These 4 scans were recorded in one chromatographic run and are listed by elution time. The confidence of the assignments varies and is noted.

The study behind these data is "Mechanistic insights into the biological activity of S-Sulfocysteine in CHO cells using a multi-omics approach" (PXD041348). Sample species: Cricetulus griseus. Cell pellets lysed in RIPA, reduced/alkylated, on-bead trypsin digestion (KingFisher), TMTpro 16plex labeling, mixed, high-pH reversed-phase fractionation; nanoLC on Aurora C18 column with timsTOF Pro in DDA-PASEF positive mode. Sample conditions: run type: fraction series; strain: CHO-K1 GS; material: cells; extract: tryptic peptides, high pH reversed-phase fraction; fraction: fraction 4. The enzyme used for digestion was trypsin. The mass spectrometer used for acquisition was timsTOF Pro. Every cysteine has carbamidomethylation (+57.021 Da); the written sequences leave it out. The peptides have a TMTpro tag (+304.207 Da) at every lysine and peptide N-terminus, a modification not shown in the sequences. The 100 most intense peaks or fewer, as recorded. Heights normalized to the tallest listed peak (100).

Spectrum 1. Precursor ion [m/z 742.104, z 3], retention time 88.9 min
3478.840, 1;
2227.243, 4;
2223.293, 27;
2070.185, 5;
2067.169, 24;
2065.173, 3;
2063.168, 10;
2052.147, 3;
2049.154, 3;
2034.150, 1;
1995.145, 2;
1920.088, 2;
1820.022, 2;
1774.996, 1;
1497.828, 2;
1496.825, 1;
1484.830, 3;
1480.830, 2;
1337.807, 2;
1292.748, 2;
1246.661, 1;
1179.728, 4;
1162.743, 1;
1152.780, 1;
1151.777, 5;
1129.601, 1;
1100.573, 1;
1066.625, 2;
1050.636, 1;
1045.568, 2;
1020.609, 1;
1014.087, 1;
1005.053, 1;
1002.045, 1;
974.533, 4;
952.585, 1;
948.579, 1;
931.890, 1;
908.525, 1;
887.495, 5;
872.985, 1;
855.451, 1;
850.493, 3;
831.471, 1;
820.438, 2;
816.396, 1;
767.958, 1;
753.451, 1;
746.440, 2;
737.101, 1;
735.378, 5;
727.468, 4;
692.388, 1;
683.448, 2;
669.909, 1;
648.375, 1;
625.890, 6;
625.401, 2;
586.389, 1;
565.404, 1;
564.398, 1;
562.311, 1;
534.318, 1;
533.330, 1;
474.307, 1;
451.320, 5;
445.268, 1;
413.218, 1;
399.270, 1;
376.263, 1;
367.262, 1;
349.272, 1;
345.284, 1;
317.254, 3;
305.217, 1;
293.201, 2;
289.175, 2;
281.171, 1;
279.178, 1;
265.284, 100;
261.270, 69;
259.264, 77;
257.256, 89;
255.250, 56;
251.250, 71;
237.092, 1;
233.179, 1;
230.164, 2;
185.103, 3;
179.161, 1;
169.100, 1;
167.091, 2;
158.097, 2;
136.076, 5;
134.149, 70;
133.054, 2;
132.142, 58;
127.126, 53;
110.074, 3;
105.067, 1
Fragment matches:
127.126 → tag reporter
132.142 → tag reporter
134.149 → tag reporter
136.076 → immonium Y
305.217 → whole tag
451.320 → y1
564.398 → y2
625.890 → b6++
727.468 → y3
887.495 → y4
974.533 → y5
1045.568 → y6
1179.728 → b5
1337.807 → b7
1497.828 → b8
Peptide candidates:
1. TKNNLASCYLK - 90%
Calculated monoisotopic mass: 2223.2867 Da
Matched intensity: 26%
Observed mass: 2223.290 Da

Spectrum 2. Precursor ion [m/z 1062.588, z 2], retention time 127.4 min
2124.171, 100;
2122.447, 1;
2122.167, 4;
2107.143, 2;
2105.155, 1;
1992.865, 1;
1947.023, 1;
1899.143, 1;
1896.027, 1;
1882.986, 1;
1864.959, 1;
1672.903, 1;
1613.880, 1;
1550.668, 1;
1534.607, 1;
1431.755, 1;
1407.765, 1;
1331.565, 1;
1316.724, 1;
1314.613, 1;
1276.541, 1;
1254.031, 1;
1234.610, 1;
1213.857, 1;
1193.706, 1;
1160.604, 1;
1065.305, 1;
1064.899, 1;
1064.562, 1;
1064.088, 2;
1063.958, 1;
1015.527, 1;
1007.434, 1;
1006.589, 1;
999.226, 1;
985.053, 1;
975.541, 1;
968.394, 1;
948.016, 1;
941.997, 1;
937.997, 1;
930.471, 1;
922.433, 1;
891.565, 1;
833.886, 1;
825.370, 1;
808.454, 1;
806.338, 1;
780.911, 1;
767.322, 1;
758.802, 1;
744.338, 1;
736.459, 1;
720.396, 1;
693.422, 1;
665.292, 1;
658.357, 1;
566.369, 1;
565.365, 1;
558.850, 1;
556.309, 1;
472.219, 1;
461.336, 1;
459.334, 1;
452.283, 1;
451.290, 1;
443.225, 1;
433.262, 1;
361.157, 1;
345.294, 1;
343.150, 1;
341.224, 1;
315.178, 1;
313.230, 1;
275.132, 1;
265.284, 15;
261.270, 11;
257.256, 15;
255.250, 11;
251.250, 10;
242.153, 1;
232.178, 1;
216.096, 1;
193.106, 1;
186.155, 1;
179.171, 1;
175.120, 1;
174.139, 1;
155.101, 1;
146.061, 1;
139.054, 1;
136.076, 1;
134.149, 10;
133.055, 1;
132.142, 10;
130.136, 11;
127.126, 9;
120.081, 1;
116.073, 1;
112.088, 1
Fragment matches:
112.088 → immonium R-NH3
120.081 → immonium F
127.126 → tag reporter
130.136 → tag reporter
132.142 → tag reporter
134.149 → tag reporter
136.076 → immonium Y
175.120 → y1
452.283 → b1
565.365 → b2
566.369 → b2 13C
693.422 → b3
808.454 → b4
891.565 → y5
975.541 → b11++
1006.589 → y6
1316.724 → y8
1431.755 → y9
1672.903 → y11
2124.171 → prec
Peptide candidates:
1. FLQDYFDGNLKR - 60%
2. something unlisted - 40%
Observed mass: 2123.161 Da

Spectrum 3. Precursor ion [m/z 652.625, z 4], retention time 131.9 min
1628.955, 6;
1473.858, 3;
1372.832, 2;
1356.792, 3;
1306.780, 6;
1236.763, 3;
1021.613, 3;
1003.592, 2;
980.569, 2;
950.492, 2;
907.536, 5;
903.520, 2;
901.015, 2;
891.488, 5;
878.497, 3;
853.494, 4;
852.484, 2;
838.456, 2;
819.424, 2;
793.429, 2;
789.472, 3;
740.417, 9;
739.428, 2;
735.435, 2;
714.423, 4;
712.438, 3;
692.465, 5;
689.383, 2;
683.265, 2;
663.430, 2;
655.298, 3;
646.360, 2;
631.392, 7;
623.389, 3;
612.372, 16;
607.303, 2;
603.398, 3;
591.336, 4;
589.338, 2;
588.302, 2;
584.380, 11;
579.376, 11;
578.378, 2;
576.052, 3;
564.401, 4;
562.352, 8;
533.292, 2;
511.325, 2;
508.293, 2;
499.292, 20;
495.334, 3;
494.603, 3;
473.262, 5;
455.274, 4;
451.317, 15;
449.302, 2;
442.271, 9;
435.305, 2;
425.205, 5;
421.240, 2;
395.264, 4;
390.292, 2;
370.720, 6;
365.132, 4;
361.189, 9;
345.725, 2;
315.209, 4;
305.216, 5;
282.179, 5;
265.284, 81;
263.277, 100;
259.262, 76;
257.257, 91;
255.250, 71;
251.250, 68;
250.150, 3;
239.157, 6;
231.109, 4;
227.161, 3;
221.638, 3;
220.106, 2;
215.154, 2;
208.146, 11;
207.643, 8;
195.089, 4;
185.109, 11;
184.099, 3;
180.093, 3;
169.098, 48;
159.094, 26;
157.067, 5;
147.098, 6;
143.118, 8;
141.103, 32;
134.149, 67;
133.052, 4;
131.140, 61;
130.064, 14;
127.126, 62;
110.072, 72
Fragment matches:
110.072 → immonium H
127.126 → tag reporter
131.140 → tag reporter
134.149 → tag reporter
221.638 → b1++
250.150 → b2++
282.179 → internal PAL
370.720 → b4++
395.264 → internal PALL
442.271 → b1
451.317 → y1
499.292 → b2
562.352 → y2-NH3
579.376 → y2
584.380 → a3
612.372 → b3
631.392 → internal PALLVH
692.465 → y3
852.484 → y4
878.497 → b13++
891.488 → b6-NH3
1003.592 → b7-H2O
1021.613 → b7
Peptide candidates:
1. HGLQPALLVHWAQCLQK - 99%
Calculated monoisotopic mass: 2606.4765 Da
Matched intensity: 32%
Observed mass: 2606.471 Da

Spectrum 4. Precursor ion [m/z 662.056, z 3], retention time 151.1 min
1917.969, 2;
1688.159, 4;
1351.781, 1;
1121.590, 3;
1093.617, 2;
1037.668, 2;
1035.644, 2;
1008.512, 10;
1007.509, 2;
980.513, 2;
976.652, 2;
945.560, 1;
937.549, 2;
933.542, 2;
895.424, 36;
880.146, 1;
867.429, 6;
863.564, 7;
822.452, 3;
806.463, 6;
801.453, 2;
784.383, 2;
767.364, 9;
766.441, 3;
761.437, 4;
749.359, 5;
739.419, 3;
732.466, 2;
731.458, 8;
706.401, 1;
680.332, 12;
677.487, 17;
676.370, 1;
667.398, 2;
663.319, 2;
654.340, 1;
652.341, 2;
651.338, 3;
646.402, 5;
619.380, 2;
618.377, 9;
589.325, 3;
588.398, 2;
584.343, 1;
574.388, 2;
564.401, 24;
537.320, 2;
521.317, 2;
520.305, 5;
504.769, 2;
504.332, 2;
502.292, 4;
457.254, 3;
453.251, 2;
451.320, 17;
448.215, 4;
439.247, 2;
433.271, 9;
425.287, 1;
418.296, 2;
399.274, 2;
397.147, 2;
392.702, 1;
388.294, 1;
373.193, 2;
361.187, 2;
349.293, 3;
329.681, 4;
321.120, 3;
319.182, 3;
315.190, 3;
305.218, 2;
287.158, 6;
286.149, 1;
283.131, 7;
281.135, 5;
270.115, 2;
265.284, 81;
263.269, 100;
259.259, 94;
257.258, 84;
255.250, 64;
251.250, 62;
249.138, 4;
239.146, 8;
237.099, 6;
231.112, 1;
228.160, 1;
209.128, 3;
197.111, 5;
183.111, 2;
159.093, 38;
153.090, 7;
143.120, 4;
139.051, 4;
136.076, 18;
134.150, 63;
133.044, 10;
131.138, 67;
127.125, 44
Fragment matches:
127.125 → tag reporter
131.138 → tag reporter
133.044 → immonium C(cam)
134.150 → tag reporter
159.093 → immonium W
433.271 → b1
451.320 → y1
502.292 → b2-H2O
520.305 → b2
564.401 → y2
677.487 → y3
680.332 → b3
749.359 → b4-H2O
767.364 → b4
863.564 → y4
867.429 → a5
895.424 → b5
976.652 → y5
980.513 → a6
1008.512 → b6
1121.590 → b7
Peptide candidates:
1. QSCSQLLWLLK - 99%
Calculated monoisotopic mass: 1983.1472 Da
Matched intensity: 35%
Observed mass: 1983.146 Da